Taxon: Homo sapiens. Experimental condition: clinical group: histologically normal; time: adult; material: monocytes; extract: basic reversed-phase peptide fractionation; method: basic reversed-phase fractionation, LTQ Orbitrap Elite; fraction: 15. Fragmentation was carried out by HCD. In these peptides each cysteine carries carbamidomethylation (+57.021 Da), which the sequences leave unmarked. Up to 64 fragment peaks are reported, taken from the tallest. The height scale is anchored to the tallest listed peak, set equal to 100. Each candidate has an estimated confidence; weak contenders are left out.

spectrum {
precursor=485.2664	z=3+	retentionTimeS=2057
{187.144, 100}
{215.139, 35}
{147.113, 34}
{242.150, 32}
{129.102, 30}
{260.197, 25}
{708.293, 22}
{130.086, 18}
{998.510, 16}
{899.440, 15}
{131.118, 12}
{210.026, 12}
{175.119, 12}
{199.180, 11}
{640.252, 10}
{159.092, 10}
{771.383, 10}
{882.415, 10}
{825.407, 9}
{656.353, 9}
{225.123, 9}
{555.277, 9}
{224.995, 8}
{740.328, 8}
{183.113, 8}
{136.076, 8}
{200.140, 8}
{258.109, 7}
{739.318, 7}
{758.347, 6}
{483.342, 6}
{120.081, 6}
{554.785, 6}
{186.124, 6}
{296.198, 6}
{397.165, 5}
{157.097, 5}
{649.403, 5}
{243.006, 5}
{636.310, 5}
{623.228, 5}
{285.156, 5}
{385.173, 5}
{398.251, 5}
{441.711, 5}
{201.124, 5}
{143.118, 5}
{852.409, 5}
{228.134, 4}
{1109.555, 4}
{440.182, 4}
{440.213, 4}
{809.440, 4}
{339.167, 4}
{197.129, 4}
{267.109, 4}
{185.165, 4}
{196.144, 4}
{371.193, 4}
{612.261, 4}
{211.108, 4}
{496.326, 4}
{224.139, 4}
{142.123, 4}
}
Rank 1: TLLQVQDCHVLK
P(correct): 0.99
Formula: C63H108N18O19S
Explained intensity: 57%
Bond coverage: 8 of 11
Protein: Large ribosomal subunit protein uL3m (MRPL3, P09001)
Precursor neutral mass: 1452.777 Da
Explained peaks: 129.10 is y1-H2O | 130.09 is y1-NH3 | 147.11 is y1 | 187.14 is a2 | 197.13 is b2-H2O | 200.14 is int. QV-CO | 215.14 is b2 | 228.13 is int. QV | 242.15 is int. LQ | 260.20 is y2 | 397.17 is int. CHV | 441.71 is y7-NH3 2+ | 496.33 is y4 | 554.79 is y9-H2O 2+ | 555.28 is y9-NH3 2+ | 656.35 is y5 | 771.38 is y6 | 882.42 is y7-NH3 | 899.44 is y7 | 998.51 is y8